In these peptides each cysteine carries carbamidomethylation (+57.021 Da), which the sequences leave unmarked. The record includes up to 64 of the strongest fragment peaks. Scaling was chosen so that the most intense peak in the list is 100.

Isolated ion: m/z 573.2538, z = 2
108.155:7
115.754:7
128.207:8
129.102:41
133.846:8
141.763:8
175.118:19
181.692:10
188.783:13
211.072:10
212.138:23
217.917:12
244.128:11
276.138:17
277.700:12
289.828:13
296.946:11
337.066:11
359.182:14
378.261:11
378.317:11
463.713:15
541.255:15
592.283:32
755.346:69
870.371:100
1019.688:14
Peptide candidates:
* M(+15.99)KDYGSAW(+15.99)R, favoured
Measured neutral mass: 1144.493 Da
Annotated peaks:
* 175.118 = y1
* 592.283 = y5
* 755.346 = y6
* 870.371 = y7
* 276.138 = b2
* 359.182 = y2-H2O
* 212.138 = b2-CH4SO
* 541.255 = precursor-CH4SO^2+
* 244.128 = KD internal

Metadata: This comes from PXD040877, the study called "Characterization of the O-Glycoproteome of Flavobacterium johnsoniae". Sample from Flavobacterium johnsoniae UW101. The sample: strain: UW101; extract: SDS-PAGE gel bands, trypsin digest. The proteins underwent trypsin digestion. Source instrument: Orbitrap Fusion Lumos.